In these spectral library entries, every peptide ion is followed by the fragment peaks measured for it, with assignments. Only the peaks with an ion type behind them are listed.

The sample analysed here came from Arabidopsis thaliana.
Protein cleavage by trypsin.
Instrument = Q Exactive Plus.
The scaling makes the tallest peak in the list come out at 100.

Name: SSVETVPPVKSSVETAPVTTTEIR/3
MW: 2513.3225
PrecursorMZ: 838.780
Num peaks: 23
175.120 6 y1
256.129 13 b3-18
288.202 5 y2
294.182 5 int(VPP)
312.153 6 int(VET-18)
330.165 5 int(VET)
403.183 6 b4
458.759 6 y8^2+
459.259 6 y8^2+ isotope
486.220 12 b5-18
504.232 6 b5
585.290 20 b6-18
603.298 7 b6
720.387 20 y6
745.877 5 y14^2+
819.459 5 y7
899.466 6 y8-17
916.510 100 y8
947.509 7 y18-18^2+
956.523 67 y18^2+
987.563 5 y9
1088.589 11 y10
1217.647 9 y11
Est. probability: 99%